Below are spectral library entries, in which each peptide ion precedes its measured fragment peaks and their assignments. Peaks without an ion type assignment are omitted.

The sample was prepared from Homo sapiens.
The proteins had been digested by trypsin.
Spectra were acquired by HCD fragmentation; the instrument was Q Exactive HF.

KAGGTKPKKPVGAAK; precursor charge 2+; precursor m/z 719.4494
129.103 62 y1-18
147.113 10 y1
200.140 10 b2
218.151 18 y2
289.188 9 y3
314.183 6 b4
346.210 27 y4
397.222 13 b5-18
415.231 15 b5
525.313 11 b6-18
542.331 59 y6
543.327 80 b6
575.362 5 b12^2+
591.369 5 y12^2+
601.875 5 b13-18^2+
602.371 7 b13-17^2+
610.880 43 b13^2+
619.883 38 y13^2+
637.391 9 b14-18^2+
646.397 71 b14^2+
655.403 100 y14^2+
670.433 13 y7
710.446 78 precursor-18^2+
895.576 84 y9
1023.677 15 y10
1124.714 6 y11
1149.706 5 b12
1220.747 9 b13
1238.762 9 y13
1309.803 11 y14
Confidence in the match: 0.99